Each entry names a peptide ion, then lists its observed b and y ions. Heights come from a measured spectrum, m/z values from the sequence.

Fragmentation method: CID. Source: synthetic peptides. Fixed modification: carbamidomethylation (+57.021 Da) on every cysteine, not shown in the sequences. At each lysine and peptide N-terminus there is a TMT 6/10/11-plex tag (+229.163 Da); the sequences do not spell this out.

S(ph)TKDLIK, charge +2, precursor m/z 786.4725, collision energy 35
(359.239 : 30) y4(2+)
(376.276 : 330) y1
(397.169 : 50) b1
(485.754 : 20) b4(2+)
(489.360 : 100) y2
(498.216 : 30) b2
(537.868 : 20) y5(2+)
(542.296 : 40) b5(2+)
(588.392 : 120) y6(2+)
(598.838 : 999) b6(2+)
(602.444 : 529) y3
(717.471 : 100) y4
(855.474 : 50) b3
(970.501 : 190) b4
(1074.729 : 50) y5
(1083.585 : 30) b5
(1175.776 : 50) y6
(1196.669 : 150) b6

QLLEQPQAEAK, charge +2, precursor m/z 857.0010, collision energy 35
(358.229 : 257) b1
(376.276 : 216) y1
(447.313 : 338) y2
(471.313 : 310) b2
(565.306 : 13) y8(2+)
(576.355 : 135) y3
(584.397 : 283) b3
(647.393 : 122) y4
(678.390 : 27) y10(2+)
(713.440 : 540) b4
(775.451 : 27) y5
(841.498 : 823) b5
(872.504 : 999) y6
(938.551 : 27) b6
(1000.562 : 257) y7
(1066.609 : 81) b7
(1129.605 : 297) y8
(1137.646 : 81) b8
(1242.689 : 175) y9
(1266.689 : 189) b9
(1337.726 : 108) b10
(1355.773 : 203) y10

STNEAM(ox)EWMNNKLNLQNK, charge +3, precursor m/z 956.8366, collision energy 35
(376.276 : 250) y1
(618.377 : 250) y3
(661.335 : 250) b4
(715.448 : 250) y8(2+)
(731.461 : 250) y4
(732.373 : 250) b5
(772.470 : 500) y9(2+)
(837.990 : 500) y10(2+)
(845.504 : 500) y5
(931.030 : 749) y11(2+)
(1012.503 : 250) b13(2+)
(1069.524 : 250) b14(2+)
(1315.846 : 500) y7
(1325.570 : 999) b9

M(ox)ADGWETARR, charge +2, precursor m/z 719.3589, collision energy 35
(503.305 : 71) y4
(563.270 : 785) b3
(632.347 : 71) y5
(875.448 : 999) y7
(935.413 : 71) b6
(1263.599 : 285) b9

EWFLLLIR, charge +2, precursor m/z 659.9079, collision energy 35
(288.203 : 50) y2
(359.213 : 450) b1
(401.287 : 100) y3
(480.805 : 10) y7(2+)
(514.371 : 150) y4
(545.292 : 250) b2
(627.455 : 230) y5
(692.361 : 330) b3
(774.524 : 330) y6
(805.445 : 709) b4
(918.529 : 999) b5
(960.603 : 759) y7
(1031.613 : 929) b6
(1144.697 : 330) b7

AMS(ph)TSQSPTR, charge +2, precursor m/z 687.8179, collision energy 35
(276.167 : 46) y2
(294.659 : 11) y5(2+)
(301.207 : 241) b1
(338.175 : 11) y6(2+)
(373.219 : 344) y3
(388.698 : 34) y7(2+)
(432.248 : 264) b2
(460.251 : 712) y4
(472.198 : 69) y8(2+)
(537.718 : 46) y9(2+)
(588.310 : 379) y5
(599.246 : 149) b3
(675.342 : 276) y6
(700.294 : 23) b4
(776.390 : 999) y7
(787.326 : 69) b5
(915.384 : 230) b6
(943.388 : 115) y8
(1002.417 : 80) b7
(1074.429 : 57) y9
(1099.469 : 23) b8
(1200.517 : 57) b9

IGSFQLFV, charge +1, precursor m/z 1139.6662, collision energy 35
(343.254 : 30) b1
(400.276 : 40) b2
(487.308 : 100) b3
(634.376 : 180) b4
(762.435 : 839) b5
(875.519 : 989) b6
(1022.587 : 999) b7

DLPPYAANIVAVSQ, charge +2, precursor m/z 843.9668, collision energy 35
(333.177 : 111) y3
(345.197 : 222) b1
(404.214 : 277) y4
(458.281 : 444) b2
(503.282 : 388) y5
(730.409 : 166) y7
(801.446 : 166) y8
(815.450 : 721) b5
(872.484 : 111) y9
(886.487 : 388) b6
(957.524 : 333) b7
(1071.567 : 222) b8
(1184.651 : 832) b9
(1229.652 : 444) y12
(1283.720 : 721) b10
(1354.757 : 388) b11
(1453.825 : 999) b12
(1540.857 : 55) b13